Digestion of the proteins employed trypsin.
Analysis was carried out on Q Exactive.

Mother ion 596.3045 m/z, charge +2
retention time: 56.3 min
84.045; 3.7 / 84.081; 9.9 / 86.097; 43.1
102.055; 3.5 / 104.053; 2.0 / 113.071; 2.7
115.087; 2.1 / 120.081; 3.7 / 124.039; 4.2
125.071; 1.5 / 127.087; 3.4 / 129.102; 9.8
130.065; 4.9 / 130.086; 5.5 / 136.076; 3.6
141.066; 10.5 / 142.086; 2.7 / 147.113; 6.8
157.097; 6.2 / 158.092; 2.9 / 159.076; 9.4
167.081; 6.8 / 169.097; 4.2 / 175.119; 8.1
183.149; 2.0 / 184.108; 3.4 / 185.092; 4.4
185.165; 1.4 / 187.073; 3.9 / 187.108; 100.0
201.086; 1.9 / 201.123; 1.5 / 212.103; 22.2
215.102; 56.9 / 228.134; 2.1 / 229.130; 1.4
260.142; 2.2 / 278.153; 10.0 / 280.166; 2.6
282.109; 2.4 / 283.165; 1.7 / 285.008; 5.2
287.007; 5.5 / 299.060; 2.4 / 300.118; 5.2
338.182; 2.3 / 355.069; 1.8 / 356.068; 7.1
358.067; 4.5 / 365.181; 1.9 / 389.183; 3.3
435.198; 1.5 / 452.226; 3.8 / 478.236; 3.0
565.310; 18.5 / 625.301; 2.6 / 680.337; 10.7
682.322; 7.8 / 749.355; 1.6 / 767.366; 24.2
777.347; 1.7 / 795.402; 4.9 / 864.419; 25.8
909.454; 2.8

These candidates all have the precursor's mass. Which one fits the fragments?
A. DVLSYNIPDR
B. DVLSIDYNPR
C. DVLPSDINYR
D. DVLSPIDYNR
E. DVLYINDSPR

C, which is DVLPSDINYR. Tally of matched b and y ions: 3 for A, 3 for B, 8 for C, 5 for D and 3 for E.

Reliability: 99%
Assigned peaks:
175.119 y1+ +R
338.182 y2+ +Y
452.226 y3+ +N
565.310 y4+ +I
680.337 y5+ +D
767.366 y6+ +S
864.419 y7+ +P
215.102 b2+ +DV
158.092 y1-NH3+
435.198 y3-NH3+
749.355 y6-H2O+
187.108 a2+
157.097 internal PS-CO
167.081 internal PS-H2O
185.092 internal PS
228.134 internal IN
282.109 internal PSD-H2O
300.118 internal PSD
86.097 Imm-L/I
136.076 Imm-Y